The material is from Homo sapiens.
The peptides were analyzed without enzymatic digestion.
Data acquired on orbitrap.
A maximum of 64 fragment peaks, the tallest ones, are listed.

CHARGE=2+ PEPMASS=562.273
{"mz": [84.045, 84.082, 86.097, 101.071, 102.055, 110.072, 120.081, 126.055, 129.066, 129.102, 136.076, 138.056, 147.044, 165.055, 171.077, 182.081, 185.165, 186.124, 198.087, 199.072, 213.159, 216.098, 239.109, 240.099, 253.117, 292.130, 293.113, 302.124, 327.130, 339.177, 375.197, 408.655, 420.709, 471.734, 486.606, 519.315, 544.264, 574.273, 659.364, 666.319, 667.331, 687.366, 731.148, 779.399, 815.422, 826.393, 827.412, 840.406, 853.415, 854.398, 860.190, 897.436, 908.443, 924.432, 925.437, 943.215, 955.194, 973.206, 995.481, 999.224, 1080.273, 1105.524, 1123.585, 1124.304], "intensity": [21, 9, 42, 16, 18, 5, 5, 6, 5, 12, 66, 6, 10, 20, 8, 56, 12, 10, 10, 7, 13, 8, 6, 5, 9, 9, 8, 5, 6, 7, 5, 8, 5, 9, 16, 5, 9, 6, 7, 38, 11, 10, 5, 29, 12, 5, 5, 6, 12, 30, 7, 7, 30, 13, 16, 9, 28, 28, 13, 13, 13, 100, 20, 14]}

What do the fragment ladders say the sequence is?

The precursor at m/z 562.273 with charge 2+ has a neutral mass of 1122.531 Da.

Reading from the C-terminal end, the y series starts at water plus a proton (19.018):
y1 182.081: +163.063 = Y
y2 253.117: +71.036 = A
y ion 666.319: +413.202 = unidentified residues
y ion 779.399: +113.080 = L/I
y ion 908.443: +129.044 = E
y ion 995.481: +87.038 = S
From the final y ion to the full peptide (MH+): 128.06 = Q

The steps fix QSEL[gap 413.202]AY, where a mass stands for residues that they leave open. I and L are not distinguished.

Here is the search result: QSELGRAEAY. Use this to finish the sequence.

413.202 Da is GRAE, whose residues add up to 413.202.
Total: 1122.531 Da calculated, 1122.531 Da from the precursor.

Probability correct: 0.99
Peak identities: 84.045 Imm-E-H2O, 86.097 Imm-L/I, 101.071 a1, 102.055 Imm-E, 136.076 Imm-Y, 182.081 y1, 198.087 b2-H2O, 199.072 b2-NH3, 216.098 b2, 253.117 y2, 327.130 b3-H2O, 471.734 b9²⁺, 666.319 y6, 779.399 y7, 853.415 b8-H2O, 854.398 b8-NH3, 908.443 y8, 925.437 b9-NH3, 995.481 y9